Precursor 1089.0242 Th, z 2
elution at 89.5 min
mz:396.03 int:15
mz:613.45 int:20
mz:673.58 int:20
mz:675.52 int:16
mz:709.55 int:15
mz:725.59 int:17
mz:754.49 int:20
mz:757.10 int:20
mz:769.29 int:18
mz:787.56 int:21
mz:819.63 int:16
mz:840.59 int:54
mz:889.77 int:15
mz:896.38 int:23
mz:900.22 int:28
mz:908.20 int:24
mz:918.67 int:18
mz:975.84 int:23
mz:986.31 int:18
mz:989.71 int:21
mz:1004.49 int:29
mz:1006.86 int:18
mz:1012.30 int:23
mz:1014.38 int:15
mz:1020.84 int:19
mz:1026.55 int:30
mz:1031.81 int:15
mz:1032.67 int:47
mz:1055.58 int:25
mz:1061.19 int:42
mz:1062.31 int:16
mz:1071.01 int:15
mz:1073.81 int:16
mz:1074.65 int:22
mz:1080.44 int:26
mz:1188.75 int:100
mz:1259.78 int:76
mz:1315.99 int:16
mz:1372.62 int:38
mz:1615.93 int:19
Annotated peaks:
y6: 709.55
y7 +M: 840.59
y10 +GYQ: 1188.75
y11 +A: 1259.78
y12 +L: 1372.62
y14 +GW: 1615.93
b8: 918.67
b9 +A: 989.71
b7-H2O: 787.56
precursor-H2O++: 1080.44
Interpretation: VLGYEGWLAGYQMNFETAK (probable, 90%)
Modifications: none; Formula: C101H145N23O29S; Bond coverage: 6 of 18; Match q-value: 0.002; From protein: Non-selective voltage-gated ion channel VDAC1 (VDAC1, P21796); Observed mass: 2176.034 Da; Order taken from the database: V1-E5, G6-W7, G10-Q12, N14-K19

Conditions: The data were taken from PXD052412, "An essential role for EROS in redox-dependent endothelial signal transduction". The sample comes from Homo sapiens. Digestion protease: trypsin. Peptides were fragmented with CID and the spectra were recorded on LTQ Orbitrap Elite. Fragments were measured at unit resolution, so match them within 0.5 m/z.